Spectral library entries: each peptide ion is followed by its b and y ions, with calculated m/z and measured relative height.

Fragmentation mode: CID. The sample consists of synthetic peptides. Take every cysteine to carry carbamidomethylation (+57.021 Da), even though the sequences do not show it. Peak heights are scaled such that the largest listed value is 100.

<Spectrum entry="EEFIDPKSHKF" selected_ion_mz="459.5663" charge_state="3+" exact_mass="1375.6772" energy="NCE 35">
<peakList>
<Peak mz="859.420" intensity="1" label="b7"/>
<Peak mz="858.447" intensity="1" label="y7"/>
<Peak mz="743.420" intensity="1" label="y6"/>
<Peak mz="731.325" intensity="1" label="b6"/>
<Peak mz="646.367" intensity="1" label="y5"/>
<Peak mz="634.272" intensity="9" label="b5"/>
<Peak mz="624.325" intensity="2" label="y10++"/>
<Peak mz="606.306" intensity="2" label="b10++"/>
<Peak mz="559.803" intensity="28" label="y9++"/>
<Peak mz="542.259" intensity="1" label="b9++"/>
<Peak mz="519.245" intensity="1" label="b4"/>
<Peak mz="518.272" intensity="1" label="y4"/>
<Peak mz="486.269" intensity="15" label="y8++"/>
<Peak mz="430.213" intensity="97" label="b7++"/>
<Peak mz="429.727" intensity="97" label="y7++"/>
<Peak mz="406.161" intensity="1" label="b3"/>
<Peak mz="372.214" intensity="100" label="y6++"/>
<Peak mz="323.687" intensity="1" label="y5++"/>
<Peak mz="294.181" intensity="1" label="y2"/>
<Peak mz="259.092" intensity="1" label="b2"/>
<Peak mz="216.124" intensity="1" label="y3++"/>
<Peak mz="166.086" intensity="3" label="y1"/>
</peakList>
</Spectrum>

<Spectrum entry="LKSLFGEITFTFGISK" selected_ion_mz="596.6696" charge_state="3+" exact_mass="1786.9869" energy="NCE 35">
<peakList>
<Peak mz="1546.815" intensity="1" label="y14"/>
<Peak mz="1459.783" intensity="1" label="y13"/>
<Peak mz="1199.631" intensity="1" label="y11"/>
<Peak mz="1142.609" intensity="1" label="y10"/>
<Peak mz="1136.635" intensity="2" label="b10"/>
<Peak mz="1013.567" intensity="5" label="y9"/>
<Peak mz="989.567" intensity="19" label="b9"/>
<Peak mz="900.483" intensity="75" label="y8"/>
<Peak mz="888.519" intensity="40" label="b8"/>
<Peak mz="821.448" intensity="32" label="b15++"/>
<Peak mz="799.435" intensity="100" label="y7"/>
<Peak mz="777.932" intensity="18" label="b14++"/>
<Peak mz="775.435" intensity="51" label="b7"/>
<Peak mz="773.911" intensity="21" label="y14++"/>
<Peak mz="730.395" intensity="7" label="y13++"/>
<Peak mz="721.390" intensity="19" label="b13++"/>
<Peak mz="692.879" intensity="16" label="b12++"/>
<Peak mz="673.853" intensity="10" label="y12++"/>
<Peak mz="652.366" intensity="92" label="y6"/>
<Peak mz="646.392" intensity="7" label="b6"/>
<Peak mz="619.345" intensity="16" label="b11++"/>
<Peak mz="600.319" intensity="2" label="y11++"/>
<Peak mz="589.371" intensity="27" label="b5"/>
<Peak mz="571.808" intensity="17" label="y10++"/>
<Peak mz="568.821" intensity="71" label="b10++"/>
<Peak mz="551.319" intensity="67" label="y5"/>
<Peak mz="507.287" intensity="37" label="y9++"/>
<Peak mz="495.287" intensity="54" label="b9++"/>
<Peak mz="450.745" intensity="31" label="y8++"/>
<Peak mz="444.763" intensity="34" label="b8++"/>
<Peak mz="442.302" intensity="22" label="b4"/>
<Peak mz="404.250" intensity="32" label="y4"/>
<Peak mz="400.221" intensity="21" label="y7++"/>
<Peak mz="388.221" intensity="8" label="b7++"/>
<Peak mz="347.229" intensity="7" label="y3"/>
<Peak mz="329.218" intensity="7" label="b3"/>
<Peak mz="326.687" intensity="7" label="y6++"/>
<Peak mz="295.189" intensity="5" label="b5++"/>
<Peak mz="276.163" intensity="11" label="y5++"/>
<Peak mz="242.186" intensity="15" label="b2"/>
<Peak mz="234.145" intensity="15" label="y2"/>
<Peak mz="174.118" intensity="1" label="y3++"/>
</peakList>
</Spectrum>

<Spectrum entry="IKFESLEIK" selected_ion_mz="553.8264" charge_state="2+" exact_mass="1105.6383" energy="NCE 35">
<peakList>
<Peak mz="993.562" intensity="1" label="y8"/>
<Peak mz="960.540" intensity="5" label="b8"/>
<Peak mz="865.467" intensity="100" label="y7"/>
<Peak mz="847.456" intensity="16" label="b7"/>
<Peak mz="718.413" intensity="14" label="b6"/>
<Peak mz="718.398" intensity="14" label="y6"/>
<Peak mz="605.329" intensity="1" label="b5"/>
<Peak mz="589.356" intensity="8" label="y5"/>
<Peak mz="518.297" intensity="2" label="b4"/>
<Peak mz="502.324" intensity="3" label="y4"/>
<Peak mz="497.284" intensity="22" label="y8++"/>
<Peak mz="433.237" intensity="2" label="y7++"/>
<Peak mz="424.232" intensity="1" label="b7++"/>
<Peak mz="389.255" intensity="8" label="b3"/>
<Peak mz="389.239" intensity="8" label="y3"/>
<Peak mz="303.168" intensity="1" label="b5++"/>
<Peak mz="295.181" intensity="1" label="y5++"/>
<Peak mz="260.197" intensity="9" label="y2"/>
<Peak mz="242.186" intensity="13" label="b2"/>
</peakList>
</Spectrum>

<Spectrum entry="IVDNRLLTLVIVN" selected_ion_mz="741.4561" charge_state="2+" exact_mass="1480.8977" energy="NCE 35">
<peakList>
<Peak mz="1368.821" intensity="1" label="y12"/>
<Peak mz="1349.851" intensity="1" label="b12"/>
<Peak mz="1269.753" intensity="1" label="y11"/>
<Peak mz="1250.783" intensity="23" label="b11"/>
<Peak mz="1154.726" intensity="3" label="y10"/>
<Peak mz="1137.699" intensity="55" label="b10"/>
<Peak mz="1040.683" intensity="1" label="y9"/>
<Peak mz="1038.631" intensity="25" label="b9"/>
<Peak mz="925.547" intensity="6" label="b8"/>
<Peak mz="884.582" intensity="2" label="y8"/>
<Peak mz="824.499" intensity="12" label="b7"/>
<Peak mz="771.497" intensity="3" label="y7"/>
<Peak mz="711.415" intensity="7" label="b6"/>
<Peak mz="684.914" intensity="10" label="y12++"/>
<Peak mz="675.429" intensity="100" label="b12++"/>
<Peak mz="658.413" intensity="17" label="y6"/>
<Peak mz="635.380" intensity="1" label="y11++"/>
<Peak mz="625.895" intensity="89" label="b11++"/>
<Peak mz="598.331" intensity="6" label="b5"/>
<Peak mz="569.353" intensity="30" label="b10++"/>
<Peak mz="557.366" intensity="5" label="y5"/>
<Peak mz="519.819" intensity="3" label="b9++"/>
<Peak mz="463.277" intensity="1" label="b8++"/>
<Peak mz="444.282" intensity="12" label="y4"/>
<Peak mz="442.230" intensity="1" label="b4"/>
<Peak mz="356.211" intensity="1" label="b6++"/>
<Peak mz="345.213" intensity="17" label="y3"/>
<Peak mz="328.187" intensity="3" label="b3"/>
<Peak mz="232.129" intensity="6" label="y2"/>
<Peak mz="213.160" intensity="2" label="b2"/>
</peakList>
</Spectrum>

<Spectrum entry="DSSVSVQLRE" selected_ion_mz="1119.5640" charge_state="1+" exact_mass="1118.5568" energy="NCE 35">
<peakList>
<Peak mz="1004.537" intensity="100" label="y9"/>
<Peak mz="972.511" intensity="12" label="b9"/>
<Peak mz="917.505" intensity="2" label="y8"/>
<Peak mz="830.473" intensity="1" label="y7"/>
<Peak mz="816.410" intensity="1" label="b8"/>
<Peak mz="731.405" intensity="1" label="y6"/>
<Peak mz="703.326" intensity="1" label="b7"/>
<Peak mz="644.373" intensity="1" label="y5"/>
<Peak mz="575.267" intensity="1" label="b6"/>
<Peak mz="545.304" intensity="1" label="y4"/>
<Peak mz="476.199" intensity="1" label="b5"/>
<Peak mz="417.246" intensity="1" label="y3"/>
<Peak mz="389.167" intensity="1" label="b4"/>
</peakList>
</Spectrum>

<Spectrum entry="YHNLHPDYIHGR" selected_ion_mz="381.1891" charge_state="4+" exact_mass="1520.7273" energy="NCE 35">
<peakList>
<Peak mz="1040.458" intensity="1" label="b8"/>
<Peak mz="994.485" intensity="1" label="y8"/>
<Peak mz="877.395" intensity="1" label="b7"/>
<Peak mz="857.426" intensity="1" label="y7"/>
<Peak mz="762.368" intensity="1" label="b6"/>
<Peak mz="760.374" intensity="3" label="y6"/>
<Peak mz="679.839" intensity="1" label="y11++"/>
<Peak mz="665.315" intensity="7" label="b5"/>
<Peak mz="645.347" intensity="8" label="y5"/>
<Peak mz="611.310" intensity="1" label="y10++"/>
<Peak mz="577.275" intensity="9" label="b9++"/>
<Peak mz="554.288" intensity="1" label="y9++"/>
<Peak mz="528.257" intensity="5" label="b4"/>
<Peak mz="520.733" intensity="10" label="b8++"/>
<Peak mz="497.746" intensity="5" label="y8++"/>
<Peak mz="482.283" intensity="6" label="y4"/>
<Peak mz="453.562" intensity="52" label="y11+++"/>
<Peak mz="439.201" intensity="10" label="b7++"/>
<Peak mz="430.872" intensity="12" label="b10+++"/>
<Peak mz="429.217" intensity="100" label="y7++"/>
<Peak mz="415.172" intensity="2" label="b3"/>
<Peak mz="407.876" intensity="29" label="y10+++"/>
<Peak mz="369.199" intensity="28" label="y3"/>
<Peak mz="347.491" intensity="2" label="b8+++"/>
<Peak mz="333.161" intensity="25" label="b5++"/>
<Peak mz="332.167" intensity="6" label="y8+++"/>
<Peak mz="323.177" intensity="10" label="y5++"/>
<Peak mz="301.130" intensity="19" label="b2"/>
<Peak mz="286.480" intensity="58" label="y7+++"/>
<Peak mz="264.632" intensity="1" label="b4++"/>
<Peak mz="254.129" intensity="3" label="y6+++"/>
<Peak mz="241.645" intensity="1" label="y4++"/>
<Peak mz="232.140" intensity="19" label="y2"/>
<Peak mz="185.103" intensity="10" label="y3++"/>
<Peak mz="175.119" intensity="1" label="y1"/>
<Peak mz="151.068" intensity="1" label="b2++"/>
</peakList>
</Spectrum>

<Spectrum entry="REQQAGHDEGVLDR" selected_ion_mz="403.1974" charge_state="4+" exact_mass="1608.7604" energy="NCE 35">
<peakList>
<Peak mz="803.389" intensity="1" label="y7"/>
<Peak mz="727.337" intensity="1" label="y13++"/>
<Peak mz="718.332" intensity="1" label="b13++"/>
<Peak mz="660.818" intensity="1" label="b12++"/>
<Peak mz="613.305" intensity="1" label="b5"/>
<Peak mz="604.276" intensity="42" label="b11++"/>
<Peak mz="598.786" intensity="6" label="y11++"/>
<Peak mz="559.320" intensity="1" label="y5"/>
<Peak mz="554.742" intensity="100" label="b10++"/>
<Peak mz="542.268" intensity="4" label="b4"/>
<Peak mz="534.757" intensity="28" label="y10++"/>
<Peak mz="526.231" intensity="3" label="b9++"/>
<Peak mz="502.298" intensity="1" label="y4"/>
<Peak mz="499.239" intensity="27" label="y9++"/>
<Peak mz="485.227" intensity="1" label="y13+++"/>
<Peak mz="479.224" intensity="4" label="b13+++"/>
<Peak mz="461.710" intensity="1" label="b8++"/>
<Peak mz="442.213" intensity="1" label="y12+++"/>
<Peak mz="440.881" intensity="3" label="b12+++"/>
<Peak mz="414.210" intensity="4" label="b3"/>
<Peak mz="399.527" intensity="1" label="y11+++"/>
<Peak mz="370.164" intensity="3" label="b10+++"/>
<Peak mz="356.840" intensity="1" label="y10+++"/>
<Peak mz="351.157" intensity="2" label="b9+++"/>
<Peak mz="344.685" intensity="1" label="y6++"/>
<Peak mz="335.667" intensity="1" label="b6++"/>
<Peak mz="314.154" intensity="1" label="y8+++"/>
<Peak mz="308.142" intensity="5" label="b8+++"/>
<Peak mz="307.156" intensity="11" label="b5++"/>
<Peak mz="290.146" intensity="15" label="y2"/>
<Peak mz="286.151" intensity="3" label="b2"/>
<Peak mz="280.164" intensity="1" label="y5++"/>
<Peak mz="271.638" intensity="8" label="b4++"/>
<Peak mz="269.800" intensity="1" label="b7+++"/>
<Peak mz="251.653" intensity="2" label="y4++"/>
<Peak mz="207.608" intensity="2" label="b3++"/>
<Peak mz="202.119" intensity="19" label="y3++"/>
<Peak mz="175.119" intensity="23" label="y1"/>
</peakList>
</Spectrum>

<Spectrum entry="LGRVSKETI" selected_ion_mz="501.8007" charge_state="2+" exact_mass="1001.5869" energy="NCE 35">
<peakList>
<Peak mz="889.510" intensity="5" label="y8"/>
<Peak mz="871.500" intensity="4" label="b8"/>
<Peak mz="832.489" intensity="1" label="y7"/>
<Peak mz="770.452" intensity="55" label="b7"/>
<Peak mz="676.388" intensity="4" label="y6"/>
<Peak mz="641.409" intensity="60" label="b6"/>
<Peak mz="577.319" intensity="4" label="y5"/>
<Peak mz="513.314" intensity="16" label="b5"/>
<Peak mz="490.287" intensity="3" label="y4"/>
<Peak mz="445.259" intensity="79" label="y8++"/>
<Peak mz="436.253" intensity="100" label="b8++"/>
<Peak mz="426.282" intensity="12" label="b4"/>
<Peak mz="416.748" intensity="2" label="y7++"/>
<Peak mz="385.730" intensity="30" label="b7++"/>
<Peak mz="362.192" intensity="4" label="y3"/>
<Peak mz="327.214" intensity="11" label="b3"/>
<Peak mz="321.208" intensity="12" label="b6++"/>
<Peak mz="289.163" intensity="1" label="y5++"/>
<Peak mz="257.161" intensity="1" label="b5++"/>
<Peak mz="245.647" intensity="1" label="y4++"/>
<Peak mz="233.150" intensity="28" label="y2"/>
<Peak mz="171.113" intensity="1" label="b2"/>
</peakList>
</Spectrum>

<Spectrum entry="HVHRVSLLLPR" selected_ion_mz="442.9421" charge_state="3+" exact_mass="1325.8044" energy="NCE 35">
<peakList>
<Peak mz="1055.647" intensity="1" label="b9"/>
<Peak mz="942.563" intensity="1" label="b8"/>
<Peak mz="829.479" intensity="1" label="b7"/>
<Peak mz="797.524" intensity="2" label="y7"/>
<Peak mz="716.395" intensity="1" label="b6"/>
<Peak mz="698.456" intensity="3" label="y6"/>
<Peak mz="629.363" intensity="1" label="b5"/>
<Peak mz="611.424" intensity="3" label="y5"/>
<Peak mz="595.380" intensity="61" label="y10++"/>
<Peak mz="576.854" intensity="1" label="b10++"/>
<Peak mz="545.846" intensity="100" label="y9++"/>
<Peak mz="530.295" intensity="1" label="b4"/>
<Peak mz="528.327" intensity="6" label="b9++"/>
<Peak mz="498.340" intensity="8" label="y4"/>
<Peak mz="477.316" intensity="5" label="y8++"/>
<Peak mz="471.785" intensity="6" label="b8++"/>
<Peak mz="415.243" intensity="7" label="b7++"/>
<Peak mz="399.266" intensity="1" label="y7++"/>
<Peak mz="385.256" intensity="7" label="y3"/>
<Peak mz="374.194" intensity="1" label="b3"/>
<Peak mz="358.701" intensity="5" label="b6++"/>
<Peak mz="349.732" intensity="3" label="y6++"/>
<Peak mz="315.185" intensity="2" label="b5++"/>
<Peak mz="272.172" intensity="4" label="y2"/>
<Peak mz="265.651" intensity="3" label="b4++"/>
<Peak mz="249.674" intensity="1" label="y4++"/>
<Peak mz="237.135" intensity="24" label="b2"/>
<Peak mz="193.132" intensity="1" label="y3++"/>
<Peak mz="187.600" intensity="1" label="b3++"/>
<Peak mz="175.119" intensity="2" label="y1"/>
<Peak mz="136.589" intensity="1" label="y2++"/>
</peakList>
</Spectrum>

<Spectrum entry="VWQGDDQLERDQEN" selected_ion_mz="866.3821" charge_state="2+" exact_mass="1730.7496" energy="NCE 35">
<peakList>
<Peak mz="1632.688" intensity="1" label="y13"/>
<Peak mz="1599.703" intensity="1" label="b13"/>
<Peak mz="1470.661" intensity="12" label="b12"/>
<Peak mz="1446.609" intensity="5" label="y12"/>
<Peak mz="1342.602" intensity="10" label="b11"/>
<Peak mz="1318.551" intensity="30" label="y11"/>
<Peak mz="1261.529" intensity="4" label="y10"/>
<Peak mz="1227.575" intensity="20" label="b10"/>
<Peak mz="1146.502" intensity="10" label="y9"/>
<Peak mz="1071.474" intensity="18" label="b9"/>
<Peak mz="1031.475" intensity="8" label="y8"/>
<Peak mz="942.432" intensity="9" label="b8"/>
<Peak mz="903.417" intensity="11" label="y7"/>
<Peak mz="829.348" intensity="7" label="b7"/>
<Peak mz="816.848" intensity="12" label="y13++"/>
<Peak mz="800.355" intensity="100" label="b13++"/>
<Peak mz="790.333" intensity="18" label="y6"/>
<Peak mz="735.834" intensity="27" label="b12++"/>
<Peak mz="723.808" intensity="38" label="y12++"/>
<Peak mz="701.289" intensity="7" label="b6"/>
<Peak mz="671.805" intensity="6" label="b11++"/>
<Peak mz="661.290" intensity="28" label="y5"/>
<Peak mz="659.779" intensity="1" label="y11++"/>
<Peak mz="631.268" intensity="1" label="y10++"/>
<Peak mz="614.291" intensity="1" label="b10++"/>
<Peak mz="586.262" intensity="6" label="b5"/>
<Peak mz="516.241" intensity="1" label="y8++"/>
<Peak mz="505.189" intensity="3" label="y4"/>
<Peak mz="471.235" intensity="4" label="b4"/>
<Peak mz="452.212" intensity="1" label="y7++"/>
<Peak mz="414.214" intensity="7" label="b3"/>
<Peak mz="390.162" intensity="2" label="y3"/>
<Peak mz="286.155" intensity="7" label="b2"/>
<Peak mz="262.103" intensity="1" label="y2"/>
</peakList>
</Spectrum>

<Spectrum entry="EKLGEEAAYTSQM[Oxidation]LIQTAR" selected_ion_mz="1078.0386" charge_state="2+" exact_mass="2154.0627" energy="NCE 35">
<peakList>
<Peak mz="1980.958" intensity="17" label="b18"/>
<Peak mz="1909.921" intensity="4" label="b17"/>
<Peak mz="1897.932" intensity="7" label="y17"/>
<Peak mz="1808.874" intensity="7" label="b16"/>
<Peak mz="1784.848" intensity="22" label="y16"/>
<Peak mz="1727.827" intensity="4" label="y15"/>
<Peak mz="1680.815" intensity="22" label="b15"/>
<Peak mz="1598.784" intensity="30" label="y14"/>
<Peak mz="1567.731" intensity="14" label="b14"/>
<Peak mz="1469.742" intensity="52" label="y13"/>
<Peak mz="1454.647" intensity="9" label="b13"/>
<Peak mz="1398.705" intensity="72" label="y12"/>
<Peak mz="1327.667" intensity="100" label="y11"/>
<Peak mz="1307.611" intensity="11" label="b12"/>
<Peak mz="1179.553" intensity="17" label="b11"/>
<Peak mz="1164.604" intensity="94" label="y10"/>
<Peak mz="1092.521" intensity="8" label="b10"/>
<Peak mz="1063.556" intensity="53" label="y9"/>
<Peak mz="1013.517" intensity="89" label="y18++"/>
<Peak mz="991.473" intensity="43" label="b9"/>
<Peak mz="990.983" intensity="11" label="b18++"/>
<Peak mz="976.524" intensity="19" label="y8"/>
<Peak mz="955.464" intensity="10" label="b17++"/>
<Peak mz="949.470" intensity="14" label="y17++"/>
<Peak mz="904.940" intensity="2" label="b16++"/>
<Peak mz="864.417" intensity="2" label="y15++"/>
<Peak mz="848.466" intensity="17" label="y7"/>
<Peak mz="840.911" intensity="5" label="b15++"/>
<Peak mz="828.410" intensity="23" label="b8"/>
<Peak mz="799.896" intensity="5" label="y14++"/>
<Peak mz="784.369" intensity="16" label="b14++"/>
<Peak mz="757.373" intensity="6" label="b7"/>
<Peak mz="735.375" intensity="5" label="y13++"/>
<Peak mz="701.430" intensity="21" label="y6"/>
<Peak mz="699.856" intensity="5" label="y12++"/>
<Peak mz="686.336" intensity="9" label="b6"/>
<Peak mz="664.337" intensity="3" label="y11++"/>
<Peak mz="654.309" intensity="2" label="b12++"/>
<Peak mz="588.346" intensity="13" label="y5"/>
<Peak mz="557.293" intensity="6" label="b5"/>
<Peak mz="532.282" intensity="1" label="y9++"/>
<Peak mz="496.240" intensity="1" label="b9++"/>
<Peak mz="475.262" intensity="33" label="y4"/>
<Peak mz="428.250" intensity="3" label="b4"/>
<Peak mz="371.229" intensity="5" label="b3"/>
<Peak mz="347.204" intensity="6" label="y3"/>
</peakList>
</Spectrum>